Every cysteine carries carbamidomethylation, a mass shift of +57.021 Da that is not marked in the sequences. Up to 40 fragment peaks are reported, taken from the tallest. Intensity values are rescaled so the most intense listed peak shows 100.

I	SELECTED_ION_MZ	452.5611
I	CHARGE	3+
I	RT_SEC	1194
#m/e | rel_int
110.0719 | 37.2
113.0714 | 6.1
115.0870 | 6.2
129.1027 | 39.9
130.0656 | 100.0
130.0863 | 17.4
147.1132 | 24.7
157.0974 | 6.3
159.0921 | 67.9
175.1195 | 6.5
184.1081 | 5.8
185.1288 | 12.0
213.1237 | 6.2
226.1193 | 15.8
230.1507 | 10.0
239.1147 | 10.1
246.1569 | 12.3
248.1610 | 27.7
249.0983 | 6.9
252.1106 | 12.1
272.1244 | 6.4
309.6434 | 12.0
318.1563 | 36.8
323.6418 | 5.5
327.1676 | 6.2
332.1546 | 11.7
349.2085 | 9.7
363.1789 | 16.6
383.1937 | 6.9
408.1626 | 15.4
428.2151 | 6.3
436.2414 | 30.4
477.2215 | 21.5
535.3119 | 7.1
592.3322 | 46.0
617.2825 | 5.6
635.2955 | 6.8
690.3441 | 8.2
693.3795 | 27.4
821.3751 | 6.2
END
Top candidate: PQHNWTGVSTTK - 99%
Calculated monoisotopic mass: 1354.6630 Da
Intensity explained: 62%
Organism: Gibberella zeae
Annotation:
147.1132: y1
248.1610: y2
349.2085: y3
436.2414: y4
535.3119: y5
592.3322: y6
693.3795: y7
226.1193: b2
363.1789: b3
477.2215: b4
239.1147: b4^2+
332.1546: b5^2+
821.3751: b7
129.1027: y1-H2O
130.0863: y1-NH3
230.1507: y2-H2O
323.6418: b5-NH3^2+
157.0974: internal GV
252.1106: internal HN
110.0719: imm(H)
159.0921: imm(W)

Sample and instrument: The sample was sourced from Fusarium graminearum. The protease used was trypsin. Instrument = Q Exactive.